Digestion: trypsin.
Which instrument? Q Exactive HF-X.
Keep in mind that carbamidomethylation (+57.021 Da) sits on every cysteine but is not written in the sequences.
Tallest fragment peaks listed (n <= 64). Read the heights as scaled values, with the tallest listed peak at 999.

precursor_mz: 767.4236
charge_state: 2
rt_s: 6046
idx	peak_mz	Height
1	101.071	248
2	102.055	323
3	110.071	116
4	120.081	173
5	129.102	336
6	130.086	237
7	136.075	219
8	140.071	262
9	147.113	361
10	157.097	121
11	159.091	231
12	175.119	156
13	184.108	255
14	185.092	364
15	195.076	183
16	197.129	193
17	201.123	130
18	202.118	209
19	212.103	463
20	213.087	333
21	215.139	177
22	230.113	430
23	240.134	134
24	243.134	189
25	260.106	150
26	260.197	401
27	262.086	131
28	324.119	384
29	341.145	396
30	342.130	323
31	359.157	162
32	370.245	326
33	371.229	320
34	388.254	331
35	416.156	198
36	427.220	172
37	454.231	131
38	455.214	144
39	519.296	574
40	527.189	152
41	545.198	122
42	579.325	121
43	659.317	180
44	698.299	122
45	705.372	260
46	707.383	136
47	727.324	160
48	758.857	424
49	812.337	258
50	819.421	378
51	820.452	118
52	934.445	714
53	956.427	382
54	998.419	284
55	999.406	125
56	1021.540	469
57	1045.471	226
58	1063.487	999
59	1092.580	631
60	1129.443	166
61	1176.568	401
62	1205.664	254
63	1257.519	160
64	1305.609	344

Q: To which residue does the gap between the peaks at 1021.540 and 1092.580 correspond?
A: The spacing comes out at 71.040. That corresponds to alanine (A), residue mass 71.037.

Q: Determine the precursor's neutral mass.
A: Computed: 1532.833 Da. Method: (m/z − 1.00728) × 2.

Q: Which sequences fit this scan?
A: VGTALASNLQALGYR
Match confidence: 99%
Other possibilities: -

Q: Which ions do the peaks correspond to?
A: 175.119 is y1; 579.325 is y5; 707.383 is y6; 1021.540 is y9; 1092.580 is y10; 1205.664 is y11; 157.097 is b2; 240.134 is b3-H2O; 129.102 is a2; 101.071 is immonium Q; 136.075 is immonium Y
Likely co-fragmented peptide: QTEIEDNWMQLK, 2+, precursor 767.86. Ions: 147.113 is y1; 230.113 is b2; 260.197 is y2; 359.157 is b3; 388.254 is y3; 519.296 is y4; 705.372 is y5; 819.421 is y6; 934.445 is y7; 1063.487 is y8; 1176.568 is y9; 1305.609 is y10